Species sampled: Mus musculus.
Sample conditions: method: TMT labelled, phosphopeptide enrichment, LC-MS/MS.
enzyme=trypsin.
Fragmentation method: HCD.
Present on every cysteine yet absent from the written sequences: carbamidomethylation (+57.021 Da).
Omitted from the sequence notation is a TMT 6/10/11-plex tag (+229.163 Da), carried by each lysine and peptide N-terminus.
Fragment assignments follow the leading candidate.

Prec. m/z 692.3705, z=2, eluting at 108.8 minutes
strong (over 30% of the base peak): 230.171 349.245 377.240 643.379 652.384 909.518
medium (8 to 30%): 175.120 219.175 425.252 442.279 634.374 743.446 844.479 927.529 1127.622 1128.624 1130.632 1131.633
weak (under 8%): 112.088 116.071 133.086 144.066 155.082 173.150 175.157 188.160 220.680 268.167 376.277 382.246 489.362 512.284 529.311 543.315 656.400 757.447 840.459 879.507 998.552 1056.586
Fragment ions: 175.12 y_1, 442.28 y_4, 529.31 y_5, 743.45 y_7, 377.24 b_1, 425.25 y_4-17, 512.28 y_5-17, 909.52 y_9-98, 543.32 b_3-98, 656.40 b_4-98, 757.45 b_5-98, 844.48 b_6-98, 998.55 b_8-98, 349.25 a_1, 643.38 parent-98^2, 155.08 internal PG, 268.17 internal PGL, 112.09 imm(R-17), 230.17 whole tag
Proposed peptide: FPS[Phospho]LTSPGLR
Chance of being right: 98%
Theoretical neutral mass: 1382.7162 Da
Precursor mass error: +7.4 ppm
Backbone bonds with an ion: 5 of 9
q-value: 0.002
From protein: NHS-like protein 2 (Nhsl2, B1AXH1)
Location: 336-345
Stretches of unproven order: P2-S3, L4-T5, P7-L9